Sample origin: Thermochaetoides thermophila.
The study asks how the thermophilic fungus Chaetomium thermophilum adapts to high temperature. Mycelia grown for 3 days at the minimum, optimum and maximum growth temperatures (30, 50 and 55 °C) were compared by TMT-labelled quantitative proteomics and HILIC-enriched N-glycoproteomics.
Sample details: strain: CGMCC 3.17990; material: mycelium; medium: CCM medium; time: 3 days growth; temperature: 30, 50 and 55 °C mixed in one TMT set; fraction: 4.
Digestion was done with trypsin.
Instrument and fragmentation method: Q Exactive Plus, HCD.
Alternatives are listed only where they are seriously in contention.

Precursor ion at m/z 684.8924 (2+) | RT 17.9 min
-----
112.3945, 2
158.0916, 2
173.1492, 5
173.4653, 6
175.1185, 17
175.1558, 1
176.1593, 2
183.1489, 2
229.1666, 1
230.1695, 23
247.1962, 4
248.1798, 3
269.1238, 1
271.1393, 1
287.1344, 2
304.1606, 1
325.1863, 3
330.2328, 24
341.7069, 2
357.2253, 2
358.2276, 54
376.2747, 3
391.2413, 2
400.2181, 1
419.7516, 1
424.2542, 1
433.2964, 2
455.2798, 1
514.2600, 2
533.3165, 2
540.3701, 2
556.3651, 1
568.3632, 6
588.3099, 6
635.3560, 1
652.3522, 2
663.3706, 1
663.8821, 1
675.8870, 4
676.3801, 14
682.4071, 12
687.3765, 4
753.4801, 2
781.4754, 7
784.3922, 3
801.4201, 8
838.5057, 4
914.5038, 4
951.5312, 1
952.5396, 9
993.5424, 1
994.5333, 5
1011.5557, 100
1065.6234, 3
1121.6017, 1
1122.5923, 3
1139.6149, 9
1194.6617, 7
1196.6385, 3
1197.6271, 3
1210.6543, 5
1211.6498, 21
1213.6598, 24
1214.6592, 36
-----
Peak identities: 175.1185 -> y1, 304.1606 -> y2, 588.3099 -> y5, 687.3765 -> y6, 801.4201 -> y7, 914.5038 -> y8, 1011.5557 -> y9, 358.2276 -> b1, 455.2798 -> b2, 568.3632 -> b3, 682.4071 -> b4, 781.4754 -> b5, 952.5396 -> b7, 1065.6234 -> b8, 1194.6617 -> b9, 158.0916 -> y1-NH3, 287.1344 -> y2-NH3, 400.2181 -> y3-NH3, 514.2600 -> y4-NH3, 784.3922 -> y7-NH3, 993.5424 -> y9-H2O, 994.5333 -> y9-NH3, 330.2328 -> a1, 540.3701 -> a3, 753.4801 -> a5, 675.8870 -> precursor-H2O^2+, 676.3801 -> precursor-NH3^2+, 271.1393 -> internal-NVG, 325.1863 -> internal-PIN, 424.2542 -> internal-PINV, 230.1695 -> whole tag
Match: [TMT6plex]-QPINVGNLER (0.99)
Modifications: a TMT 6/10/11-plex tag on the N-terminus; Share of listed intensity explained: 68%; Bonds covered: 8 of 9; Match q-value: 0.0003; From protein: Aminoglycoside phosphotransferase domain-containing protein (CTHT_0003060, G0RZI3); Neutral mass: 1367.770 Da; Stretches of unproven order: G6-N7